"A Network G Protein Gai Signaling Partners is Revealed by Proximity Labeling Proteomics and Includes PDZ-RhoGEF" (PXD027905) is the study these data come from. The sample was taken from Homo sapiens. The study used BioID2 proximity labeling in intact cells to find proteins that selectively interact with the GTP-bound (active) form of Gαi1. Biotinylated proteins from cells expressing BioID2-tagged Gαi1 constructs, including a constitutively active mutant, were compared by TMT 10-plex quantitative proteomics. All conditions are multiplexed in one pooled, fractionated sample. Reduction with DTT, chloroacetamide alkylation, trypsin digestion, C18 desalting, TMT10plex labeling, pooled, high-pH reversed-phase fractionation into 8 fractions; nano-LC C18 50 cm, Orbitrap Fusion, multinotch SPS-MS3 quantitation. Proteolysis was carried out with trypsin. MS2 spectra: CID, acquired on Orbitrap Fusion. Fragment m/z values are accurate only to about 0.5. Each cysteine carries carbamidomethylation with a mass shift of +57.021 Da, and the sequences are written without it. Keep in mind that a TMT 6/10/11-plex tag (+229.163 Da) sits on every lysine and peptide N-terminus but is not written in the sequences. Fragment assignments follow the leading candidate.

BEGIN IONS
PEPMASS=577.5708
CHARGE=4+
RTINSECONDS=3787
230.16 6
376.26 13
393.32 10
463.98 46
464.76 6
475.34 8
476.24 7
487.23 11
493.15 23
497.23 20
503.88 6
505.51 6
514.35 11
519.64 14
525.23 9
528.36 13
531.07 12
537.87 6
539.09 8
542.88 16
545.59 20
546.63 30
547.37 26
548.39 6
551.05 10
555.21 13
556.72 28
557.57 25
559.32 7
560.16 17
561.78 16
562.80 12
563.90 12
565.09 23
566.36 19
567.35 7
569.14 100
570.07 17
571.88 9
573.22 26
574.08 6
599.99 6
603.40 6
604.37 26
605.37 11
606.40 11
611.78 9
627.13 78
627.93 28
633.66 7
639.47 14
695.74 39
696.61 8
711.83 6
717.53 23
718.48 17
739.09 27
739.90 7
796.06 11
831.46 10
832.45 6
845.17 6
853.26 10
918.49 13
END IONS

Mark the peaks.
569.14 [b12(3+) or y12(3+)] | 627.13 [y8(2+)] | 463.98 [y9(3+)] | 695.74 [y9(2+)] | 546.63 [y7(2+)] | 739.09 [y10(2+)] | 573.22 [precursor-H2O(4+)] | 604.37 [b3] | 493.15 [y10(3+)] | 717.53 [b4] | 376.26 [y1] | 528.36 [b7(2+)] | 918.49 [b6] | 605.37 [b3 iso1] | 796.06 [y11(2+)] | 393.32 [b1] | 831.46 [b5] | 475.34 [y2] | 832.45 [b5 iso1] | 603.40 [y3]

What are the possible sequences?
1. YPNLNSHCVRPHQVK (confidence 99%)